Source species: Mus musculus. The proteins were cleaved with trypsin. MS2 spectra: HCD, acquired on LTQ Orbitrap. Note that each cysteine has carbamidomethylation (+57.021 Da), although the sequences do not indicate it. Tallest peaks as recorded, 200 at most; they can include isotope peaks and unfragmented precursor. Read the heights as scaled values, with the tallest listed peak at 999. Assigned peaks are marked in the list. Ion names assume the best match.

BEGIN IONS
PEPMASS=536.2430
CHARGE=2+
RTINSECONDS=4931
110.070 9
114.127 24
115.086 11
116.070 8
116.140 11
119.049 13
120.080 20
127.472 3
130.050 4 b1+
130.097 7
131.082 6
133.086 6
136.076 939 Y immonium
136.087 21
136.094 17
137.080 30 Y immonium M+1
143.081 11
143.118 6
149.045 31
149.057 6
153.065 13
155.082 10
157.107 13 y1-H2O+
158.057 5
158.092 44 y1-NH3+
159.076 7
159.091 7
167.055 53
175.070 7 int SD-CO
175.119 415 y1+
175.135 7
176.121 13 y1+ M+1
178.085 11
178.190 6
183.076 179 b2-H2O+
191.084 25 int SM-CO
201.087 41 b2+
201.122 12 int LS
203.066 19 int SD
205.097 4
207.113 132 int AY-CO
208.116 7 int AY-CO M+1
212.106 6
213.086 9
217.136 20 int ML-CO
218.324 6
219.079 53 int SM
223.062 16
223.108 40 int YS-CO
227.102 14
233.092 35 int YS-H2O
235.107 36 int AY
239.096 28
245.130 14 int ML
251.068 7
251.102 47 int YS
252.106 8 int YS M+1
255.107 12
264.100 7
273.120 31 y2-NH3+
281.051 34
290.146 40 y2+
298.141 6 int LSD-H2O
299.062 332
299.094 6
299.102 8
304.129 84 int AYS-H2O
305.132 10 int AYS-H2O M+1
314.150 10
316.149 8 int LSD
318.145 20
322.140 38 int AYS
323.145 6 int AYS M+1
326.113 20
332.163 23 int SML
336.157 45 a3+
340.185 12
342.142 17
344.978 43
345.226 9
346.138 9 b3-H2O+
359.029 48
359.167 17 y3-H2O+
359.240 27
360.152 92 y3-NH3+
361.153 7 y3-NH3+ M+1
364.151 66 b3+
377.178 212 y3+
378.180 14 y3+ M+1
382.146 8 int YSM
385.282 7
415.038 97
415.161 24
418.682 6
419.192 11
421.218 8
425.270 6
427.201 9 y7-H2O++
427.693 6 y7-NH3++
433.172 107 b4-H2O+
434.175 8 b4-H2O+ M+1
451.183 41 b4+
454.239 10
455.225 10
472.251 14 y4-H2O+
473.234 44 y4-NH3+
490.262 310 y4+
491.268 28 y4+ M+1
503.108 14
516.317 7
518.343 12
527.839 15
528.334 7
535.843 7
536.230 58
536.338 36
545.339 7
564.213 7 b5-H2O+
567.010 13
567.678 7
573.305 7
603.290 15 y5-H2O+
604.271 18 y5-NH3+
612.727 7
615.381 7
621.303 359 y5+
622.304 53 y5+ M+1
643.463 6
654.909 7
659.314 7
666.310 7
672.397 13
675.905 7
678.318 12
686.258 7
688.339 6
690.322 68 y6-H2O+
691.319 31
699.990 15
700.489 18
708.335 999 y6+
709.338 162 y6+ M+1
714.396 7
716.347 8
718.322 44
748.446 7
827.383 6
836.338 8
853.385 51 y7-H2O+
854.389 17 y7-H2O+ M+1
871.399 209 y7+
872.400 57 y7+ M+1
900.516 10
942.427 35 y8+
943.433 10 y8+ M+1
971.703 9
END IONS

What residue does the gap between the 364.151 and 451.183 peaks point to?
The gap comes to 87.032. The residue that fits is serine (S), residue mass 87.032.

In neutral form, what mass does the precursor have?
Neutral mass = 2 × (m/z − 1.00728) = 1070.471 Da.

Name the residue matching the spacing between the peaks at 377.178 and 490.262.
The separation is 113.084, consistent with leucine or isoleucine (L/I) at residue mass 113.084.

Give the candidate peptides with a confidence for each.
1. [Acetyl]-SAYSMLSDR	very high